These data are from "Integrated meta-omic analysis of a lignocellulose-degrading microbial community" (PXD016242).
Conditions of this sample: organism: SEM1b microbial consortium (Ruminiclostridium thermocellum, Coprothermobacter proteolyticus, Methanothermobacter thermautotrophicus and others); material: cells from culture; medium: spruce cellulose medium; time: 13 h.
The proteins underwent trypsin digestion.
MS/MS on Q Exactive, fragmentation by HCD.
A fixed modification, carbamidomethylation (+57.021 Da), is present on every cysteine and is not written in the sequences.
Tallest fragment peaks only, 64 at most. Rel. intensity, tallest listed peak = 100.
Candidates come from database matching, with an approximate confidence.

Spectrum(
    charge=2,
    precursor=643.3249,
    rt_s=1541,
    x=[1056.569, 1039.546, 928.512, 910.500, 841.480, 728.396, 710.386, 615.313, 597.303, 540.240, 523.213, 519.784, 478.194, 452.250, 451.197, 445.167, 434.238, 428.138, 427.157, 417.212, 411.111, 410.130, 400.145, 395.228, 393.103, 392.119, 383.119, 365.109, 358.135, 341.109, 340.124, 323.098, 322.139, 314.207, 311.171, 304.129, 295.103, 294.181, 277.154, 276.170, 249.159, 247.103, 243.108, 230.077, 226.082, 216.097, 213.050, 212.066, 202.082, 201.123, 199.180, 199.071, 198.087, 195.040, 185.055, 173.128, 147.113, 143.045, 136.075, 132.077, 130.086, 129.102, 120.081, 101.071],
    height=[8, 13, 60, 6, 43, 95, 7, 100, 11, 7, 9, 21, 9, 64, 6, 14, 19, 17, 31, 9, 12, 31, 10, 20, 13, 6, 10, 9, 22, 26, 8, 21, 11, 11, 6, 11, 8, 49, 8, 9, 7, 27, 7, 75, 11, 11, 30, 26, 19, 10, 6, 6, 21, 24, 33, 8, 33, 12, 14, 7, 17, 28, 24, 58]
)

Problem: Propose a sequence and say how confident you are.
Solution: DNQSIIYGTFK, 0.99

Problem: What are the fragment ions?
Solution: 615.313 = y5 | 728.396 = y6 | 230.077 = b2 | 452.250 = y4 | 928.512 = y8 | 101.071 = imm. Q | 294.181 = y2 | 841.480 = y7 | 147.113 = y1 | 427.157 = b4-H2O | 213.050 = b2-NH3 | 129.102 = y1-H2O | 212.066 = b2-H2O | 341.109 = b3-NH3 | 120.081 = imm. F | 358.135 = b3 | 519.784 = y9-H2O++ | 198.087 = QS-H2O internal | 395.228 = y3 | 434.238 = y4-H2O | 202.082 = a2 | 428.138 = b4-NH3 | 130.086 = y1-NH3 | 445.167 = b4 | 136.075 = imm. Y | 1039.546 = y9-NH3 | 322.139 = YGT internal | 597.303 = y5-H2O | 304.129 = YGT-H2O internal | 314.207 = SII internal | 216.097 = QS internal | 201.123 = SI internal | 276.170 = y2-H2O | 173.128 = SI-CO internal | 340.124 = b3-H2O | 277.154 = y2-NH3 | 1056.569 = y9 | 540.240 = b5-H2O | 710.386 = y6-H2O | 243.108 = NQ internal | 910.500 = y8-H2O